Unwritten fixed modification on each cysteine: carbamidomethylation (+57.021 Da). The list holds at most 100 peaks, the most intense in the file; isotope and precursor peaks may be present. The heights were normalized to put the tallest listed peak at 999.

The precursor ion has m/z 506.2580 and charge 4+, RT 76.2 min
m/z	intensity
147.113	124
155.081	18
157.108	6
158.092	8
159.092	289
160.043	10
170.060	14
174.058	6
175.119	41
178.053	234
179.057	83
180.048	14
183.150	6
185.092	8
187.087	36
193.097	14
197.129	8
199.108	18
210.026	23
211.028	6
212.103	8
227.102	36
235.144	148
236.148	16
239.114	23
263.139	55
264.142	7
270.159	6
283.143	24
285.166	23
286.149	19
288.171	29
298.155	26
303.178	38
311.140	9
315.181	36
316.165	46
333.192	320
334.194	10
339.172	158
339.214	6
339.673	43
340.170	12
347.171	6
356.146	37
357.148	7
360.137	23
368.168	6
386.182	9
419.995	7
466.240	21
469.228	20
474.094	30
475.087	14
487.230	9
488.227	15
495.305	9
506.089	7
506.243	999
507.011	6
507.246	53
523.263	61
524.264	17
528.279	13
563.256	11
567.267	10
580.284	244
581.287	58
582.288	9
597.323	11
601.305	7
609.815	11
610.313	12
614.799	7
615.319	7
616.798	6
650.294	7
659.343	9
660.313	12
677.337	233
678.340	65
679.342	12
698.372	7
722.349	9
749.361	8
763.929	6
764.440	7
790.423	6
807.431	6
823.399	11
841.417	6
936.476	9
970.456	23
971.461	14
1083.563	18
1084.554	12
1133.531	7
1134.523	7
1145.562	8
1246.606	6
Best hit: VYFTHTKPEELPGGYQR
How sure: very strong
Mods: none; Share of listed intensity explained: 33%; Bond coverage: 10 of 16; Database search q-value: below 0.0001; Source protein: Uncharacterized protein (LtaPh_1405900, A0A640KBM2); Location: 313-329; Species: Leishmania tarentolae
Interpreted peaks:
y5+	580.284
y6+	677.337
y6++	339.172
a2+	235.144
y6+ iso1	678.340
y4+	523.263
y5+ iso1	581.287
b2+	263.139
y6++ iso1	339.673
y1+	175.119
y2+	303.178
int. PEE	356.146
y2-H2O+	285.166
y3+	466.240
int. PEEL	469.228
y2-NH3+	286.149
y4+ iso1	524.264
a2+ iso1	236.148
y6-NH3+	660.313
y6+ iso2	679.342
y5-NH3+	563.256
y5+ iso2	582.288
int. FTH	386.182
int. FTHT	487.230
y1-NH3+	158.092
b6+	749.361
int. PGG	212.103
y10+	1145.562
int. PEE iso1	357.148
b2+ iso1	264.142
y7+	790.423
b10++	616.798
y1-H2O+	157.108

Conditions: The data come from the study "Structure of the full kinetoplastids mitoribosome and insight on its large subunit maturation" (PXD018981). Species listed for the study: Leishmania tarentolae and Trypanosoma cruzi cruzi. The peptides result from digestion with trypsin. Instrument = Q Exactive; fragmentation = HCD.